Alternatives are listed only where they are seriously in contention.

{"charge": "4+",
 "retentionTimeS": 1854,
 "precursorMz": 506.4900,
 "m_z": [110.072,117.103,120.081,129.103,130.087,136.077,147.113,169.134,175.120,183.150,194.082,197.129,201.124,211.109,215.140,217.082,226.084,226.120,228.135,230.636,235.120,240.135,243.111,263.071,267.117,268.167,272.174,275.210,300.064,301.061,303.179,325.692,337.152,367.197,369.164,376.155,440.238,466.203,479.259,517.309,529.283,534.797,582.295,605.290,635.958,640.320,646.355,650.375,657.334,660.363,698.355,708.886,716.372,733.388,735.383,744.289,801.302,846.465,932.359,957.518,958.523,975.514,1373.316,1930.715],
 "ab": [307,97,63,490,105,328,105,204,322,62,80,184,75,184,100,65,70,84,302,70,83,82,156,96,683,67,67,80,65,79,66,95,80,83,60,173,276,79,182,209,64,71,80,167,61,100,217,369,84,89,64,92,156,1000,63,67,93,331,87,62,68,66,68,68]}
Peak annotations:
- y1 +K, 147.113
- y2 +K, 275.210
- y4 +NQ, 517.309
- y5 +E, 646.355
- y6 +S, 733.388
- y6++, 367.197
- y7 +I, 846.465
- y8 +E, 975.514
- y10++ +GM, 582.295
- b2 +VQ, 228.135
- y1-H2O, 129.103
- y1-NH3, 130.087
- y8-H2O++, 479.259
- b2-NH3, 211.109
Candidates, best first:
1) VQEDKEMGMEISENQKK, very likely
PTMs: none
Molecular formula: C82H139N23O32S2
Bonds covered: 9 of 16
Protein: Spermatogenesis-associated protein 13 (SPATA13, Q96N96)
Observed mass: 2021.931 Da

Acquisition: The sample originates from Homo sapiens. Cleavage enzyme: trypsin. MS2 fragmentation method: HCD.